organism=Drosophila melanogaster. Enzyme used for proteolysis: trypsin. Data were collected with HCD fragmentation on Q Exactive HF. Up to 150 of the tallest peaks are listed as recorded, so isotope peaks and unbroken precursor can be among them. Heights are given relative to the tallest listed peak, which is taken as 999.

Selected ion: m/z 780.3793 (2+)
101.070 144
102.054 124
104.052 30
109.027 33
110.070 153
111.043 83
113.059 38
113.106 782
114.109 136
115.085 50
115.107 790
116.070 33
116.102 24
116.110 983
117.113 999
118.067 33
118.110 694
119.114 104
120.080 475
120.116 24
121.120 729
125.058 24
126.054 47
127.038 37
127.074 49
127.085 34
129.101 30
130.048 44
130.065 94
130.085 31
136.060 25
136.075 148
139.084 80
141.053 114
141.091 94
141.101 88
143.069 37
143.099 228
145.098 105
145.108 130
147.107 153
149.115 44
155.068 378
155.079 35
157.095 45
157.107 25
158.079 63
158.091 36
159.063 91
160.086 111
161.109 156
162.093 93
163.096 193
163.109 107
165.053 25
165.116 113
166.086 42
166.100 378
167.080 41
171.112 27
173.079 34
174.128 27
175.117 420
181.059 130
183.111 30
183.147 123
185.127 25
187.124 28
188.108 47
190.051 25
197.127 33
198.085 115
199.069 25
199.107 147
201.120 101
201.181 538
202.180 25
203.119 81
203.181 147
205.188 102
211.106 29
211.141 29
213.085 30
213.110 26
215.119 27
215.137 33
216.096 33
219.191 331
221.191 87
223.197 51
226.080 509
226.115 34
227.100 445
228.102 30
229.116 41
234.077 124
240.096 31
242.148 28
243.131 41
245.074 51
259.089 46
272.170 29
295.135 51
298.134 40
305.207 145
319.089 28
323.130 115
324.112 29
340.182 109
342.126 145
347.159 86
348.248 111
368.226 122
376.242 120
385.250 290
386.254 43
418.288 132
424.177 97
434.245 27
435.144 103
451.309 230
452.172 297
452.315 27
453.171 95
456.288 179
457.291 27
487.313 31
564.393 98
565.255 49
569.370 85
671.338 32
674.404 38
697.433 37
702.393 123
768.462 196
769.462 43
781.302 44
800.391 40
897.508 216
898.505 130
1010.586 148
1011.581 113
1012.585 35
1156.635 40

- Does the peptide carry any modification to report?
  Yes. Modification(s): acetylation on the N-terminus and phosphorylation on S1.

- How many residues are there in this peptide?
  Its length is 13 residues.

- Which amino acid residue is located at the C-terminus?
  Arginine, R.

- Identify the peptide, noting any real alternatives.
  [Acetyl]-S[Phospho]NPEIEAQLAPLR
Assignment confidence: 0.99

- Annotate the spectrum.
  [(101.07, "Q immonium"), (102.05, "E immonium"), (113.11, "reporter"), (114.11, "reporter"), (115.11, "reporter"), (116.10, "reporter"), (116.11, "reporter"), (117.11, "reporter"), (118.11, "reporter"), (119.11, "reporter"), (120.12, "reporter"), (121.12, "reporter"), (157.11, "y1-H2O"), (158.09, "y1-NH3"), (175.12, "y1"), (226.08, "b2-H3PO4"), (323.13, "b3-H3PO4"), (340.18, "internal-PEI"), (368.23, "y3-NH3"), (385.25, "y3"), (386.25, "y3 isotope"), (452.17, "b4-H3PO4"), (453.17, "b4-H3PO4 isotope"), (456.29, "y4"), (457.29, "y4 isotope"), (565.26, "b5-H3PO4"), (569.37, "y5"), (697.43, "y6"), (768.46, "y7"), (769.46, "y7 isotope"), (897.51, "y8"), (898.51, "y8 isotope"), (1010.59, "y9"), (1011.58, "y9 isotope"), (1012.59, "y9 2nd isotope")]

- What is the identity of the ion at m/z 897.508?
  Assignment for m/z 897.508: y8, i.e. the last 8 residues (EAQLAPLR), charge 1+.

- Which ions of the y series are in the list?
  y1, y3, y4, y5, y6, y7, y8 and y9.

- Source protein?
  Glycine--tRNA ligase (GlyRS, Q9VUK8), residues 88 to 100.

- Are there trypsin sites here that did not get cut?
  Missed sites: 0.